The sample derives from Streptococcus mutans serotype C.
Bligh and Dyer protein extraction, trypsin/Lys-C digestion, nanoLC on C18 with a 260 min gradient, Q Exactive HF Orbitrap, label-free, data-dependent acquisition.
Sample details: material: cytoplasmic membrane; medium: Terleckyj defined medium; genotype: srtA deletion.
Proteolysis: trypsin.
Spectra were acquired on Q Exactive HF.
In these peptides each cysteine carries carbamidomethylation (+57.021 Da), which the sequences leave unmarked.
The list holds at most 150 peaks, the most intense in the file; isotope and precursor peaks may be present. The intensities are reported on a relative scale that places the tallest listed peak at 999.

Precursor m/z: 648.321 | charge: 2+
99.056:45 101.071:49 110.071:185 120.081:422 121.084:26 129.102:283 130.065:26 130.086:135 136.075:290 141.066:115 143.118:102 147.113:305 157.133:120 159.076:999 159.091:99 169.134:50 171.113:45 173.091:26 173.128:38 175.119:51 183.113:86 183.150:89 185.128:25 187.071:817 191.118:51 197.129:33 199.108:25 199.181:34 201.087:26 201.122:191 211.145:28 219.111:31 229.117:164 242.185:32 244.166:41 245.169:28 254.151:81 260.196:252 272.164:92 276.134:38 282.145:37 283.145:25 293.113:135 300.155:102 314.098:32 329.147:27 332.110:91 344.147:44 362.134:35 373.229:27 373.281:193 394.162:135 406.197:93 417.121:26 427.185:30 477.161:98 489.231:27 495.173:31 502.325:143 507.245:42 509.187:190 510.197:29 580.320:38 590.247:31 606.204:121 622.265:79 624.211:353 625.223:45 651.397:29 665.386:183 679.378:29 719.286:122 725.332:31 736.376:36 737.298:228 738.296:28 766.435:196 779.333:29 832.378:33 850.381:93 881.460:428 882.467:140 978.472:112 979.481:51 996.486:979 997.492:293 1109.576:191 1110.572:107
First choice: DALDDTYEIIK
How sure: almost certain
Other possibilities: -
Calculated monoisotopic mass: 1294.6293 Da; Share of listed intensity explained: 68%; Cleavages seen: 9 of 10; Organism: Streptococcus mutans; Neutral mass: 1294.627 Da; Order not shown by the fragments: D1-A2
Fragment assignments:
mz,ion
129.102,y1-H2O+
130.086,y1-NH3+
136.075,Imm-Y
147.113,y1+
157.133,int. AL-CO
159.076,a2+
185.128,int. AL
187.071,b2+
201.122,int. LD-CO
229.117,int. LD
242.185,y2-H2O+
260.196,y2+
272.164,a3+
282.145,b3-H2O+
293.113,int. YE
300.155,b3+
314.098,int. DDT-H2O
332.110,int. DDT
344.147,int. LDD
373.281,y3+
394.162,int. TYE
406.197,int. YEI
495.173,int. DDTY
502.325,y4+
507.245,int. TYEI
509.187,int. DTYE
665.386,y5+
766.435,y6+
881.460,y7+
882.467,y7+ M+1
978.472,y8-H2O+
979.481,y8-H2O+ M+1
996.486,y8+
997.492,y8+ M+1
1109.576,y9+
1110.572,y9+ M+1